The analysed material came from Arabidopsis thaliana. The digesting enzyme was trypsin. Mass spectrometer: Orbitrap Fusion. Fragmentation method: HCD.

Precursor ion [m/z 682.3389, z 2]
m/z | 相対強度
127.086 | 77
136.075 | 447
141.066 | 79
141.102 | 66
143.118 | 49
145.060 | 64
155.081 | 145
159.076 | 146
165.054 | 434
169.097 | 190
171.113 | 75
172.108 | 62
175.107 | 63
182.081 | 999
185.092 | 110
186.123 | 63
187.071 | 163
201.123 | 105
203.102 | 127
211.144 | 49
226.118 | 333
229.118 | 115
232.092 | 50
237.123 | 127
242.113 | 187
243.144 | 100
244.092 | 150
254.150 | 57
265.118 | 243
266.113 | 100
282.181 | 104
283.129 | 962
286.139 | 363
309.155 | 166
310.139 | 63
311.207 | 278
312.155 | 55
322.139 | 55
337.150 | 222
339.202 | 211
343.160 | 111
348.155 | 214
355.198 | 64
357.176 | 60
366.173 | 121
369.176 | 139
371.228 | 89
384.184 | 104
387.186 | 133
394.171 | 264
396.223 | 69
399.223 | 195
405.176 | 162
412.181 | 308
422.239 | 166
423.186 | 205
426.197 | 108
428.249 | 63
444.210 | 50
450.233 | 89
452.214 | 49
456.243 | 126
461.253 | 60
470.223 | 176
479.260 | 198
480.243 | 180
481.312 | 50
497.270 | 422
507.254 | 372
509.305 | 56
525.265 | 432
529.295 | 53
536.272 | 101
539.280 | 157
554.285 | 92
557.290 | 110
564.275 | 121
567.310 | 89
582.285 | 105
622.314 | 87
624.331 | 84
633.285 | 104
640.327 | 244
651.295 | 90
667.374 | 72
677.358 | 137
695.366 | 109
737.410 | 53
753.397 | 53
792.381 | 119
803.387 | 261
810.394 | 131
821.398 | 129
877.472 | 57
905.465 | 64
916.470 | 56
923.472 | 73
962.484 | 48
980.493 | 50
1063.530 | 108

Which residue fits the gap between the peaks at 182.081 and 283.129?
Between the peaks lies a gap of 101.048, matching threonine (T), for which the residue mass is 101.048.

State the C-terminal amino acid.
The residue is tyrosine (Y).

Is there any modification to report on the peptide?
None to report.

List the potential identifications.
GEGPAIGIDLGTTY [almost certain]

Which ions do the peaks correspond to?
127.086: int. GP-CO
136.075: imm. Y
141.102: int. PA-CO
143.118: int. IG-CO
155.081: int. GP
159.076: a2
169.097: int. PA
171.113: int. IG
175.107: int. TT-CO
182.081: y1
185.092: int. TT-H2O
187.071: b2
201.123: int. ID-CO
203.102: int. TT
226.118: int. GPA
229.118: int. ID
244.092: b3
265.118: y2-H2O
282.181: int. PAI
283.129: y2
286.139: int. GID
339.202: int. GPAI
384.184: a5
387.186: int. DLGT
394.171: b5-H2O
399.223: int. IGID
412.181: b5
423.186: y4-H2O
497.270: a6
507.254: b6-H2O
525.265: b6
536.272: y5-H2O
554.285: y5
564.275: b7-H2O
567.310: int. PAIGID
582.285: b7
651.295: y6-H2O
667.374: a8
677.358: b8-H2O
695.366: b8
792.381: b9-H2O
810.394: b9
821.398: y8-H2O
905.465: b10-H2O
923.472: b10
962.484: b11-H2O
980.493: b11
1063.530: b12-H2O

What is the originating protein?
Heat shock 70 kDa protein 3 (HSP70-3, O65719), residues 5 to 18 (shared; other genes: 8).

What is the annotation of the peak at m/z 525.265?
At m/z 525.265 the ion is b6, which denotes the first 6 residues (GEGPAI), charge 1+.

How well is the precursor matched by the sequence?
The computed m/z is 682.3406; the error is therefore -2.5 ppm.